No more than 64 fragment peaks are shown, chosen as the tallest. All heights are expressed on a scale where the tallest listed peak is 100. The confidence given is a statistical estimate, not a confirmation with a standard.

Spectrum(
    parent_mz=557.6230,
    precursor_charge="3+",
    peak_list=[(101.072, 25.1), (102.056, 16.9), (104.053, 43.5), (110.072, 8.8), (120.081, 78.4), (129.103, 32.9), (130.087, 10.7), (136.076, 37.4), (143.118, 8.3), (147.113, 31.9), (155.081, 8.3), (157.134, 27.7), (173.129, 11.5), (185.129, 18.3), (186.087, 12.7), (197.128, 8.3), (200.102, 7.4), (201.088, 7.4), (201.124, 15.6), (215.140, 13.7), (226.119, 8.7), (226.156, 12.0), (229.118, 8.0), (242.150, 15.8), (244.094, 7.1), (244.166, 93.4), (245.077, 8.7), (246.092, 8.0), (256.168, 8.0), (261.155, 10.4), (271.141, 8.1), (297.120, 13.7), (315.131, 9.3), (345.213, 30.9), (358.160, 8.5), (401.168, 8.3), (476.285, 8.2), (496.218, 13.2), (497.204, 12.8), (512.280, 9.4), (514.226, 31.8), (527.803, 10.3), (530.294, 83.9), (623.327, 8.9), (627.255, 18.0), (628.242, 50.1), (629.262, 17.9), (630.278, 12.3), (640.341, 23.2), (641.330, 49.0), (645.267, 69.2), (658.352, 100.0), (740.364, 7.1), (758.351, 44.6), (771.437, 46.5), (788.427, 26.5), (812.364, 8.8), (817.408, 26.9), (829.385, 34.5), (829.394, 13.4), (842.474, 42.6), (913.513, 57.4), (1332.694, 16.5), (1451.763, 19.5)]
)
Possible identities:
1) QAAENMLAAIQGQTPK 50%
2) QAAENMIAAIQGQTPK 50%
Labelled peaks for the leading candidate:
m/z 101.072: a1
m/z 102.056: Imm-E
m/z 104.053: Imm-M
m/z 129.103: y1-18
m/z 130.087: y1-17
m/z 147.113: y1
m/z 157.134: int. LA-28
m/z 185.129: int. LA
m/z 186.087: int. QG
m/z 200.102: b2
m/z 201.088: int. AE
m/z 226.156: y2-18
m/z 242.150: int. IQ
m/z 244.094: int. EN
m/z 244.166: y2
m/z 246.092: int. NM
m/z 256.168: int. LAA
m/z 271.141: b3
m/z 297.120: int. AEN-18
m/z 315.131: int. AEN
m/z 345.213: y3
m/z 496.218: b5-18
m/z 497.204: b5-17
m/z 512.280: y5-18
m/z 514.226: b5
m/z 530.294: y5
m/z 627.255: b6-18
m/z 628.242: b6-17
m/z 640.341: y6-18
m/z 641.330: y6-17
m/z 645.267: b6
m/z 658.352: y6
m/z 758.351: b7
m/z 771.437: y7
m/z 812.364: b8-17
m/z 829.385: b8
m/z 842.474: y8
m/z 913.513: y9

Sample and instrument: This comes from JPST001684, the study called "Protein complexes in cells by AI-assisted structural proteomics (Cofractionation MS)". Species of origin: Bacillus subtilis subsp. subtilis str. 168. Sample conditions: strain: 168. Proteolysis was carried out with trypsin. Acquisition was done on Q Exactive.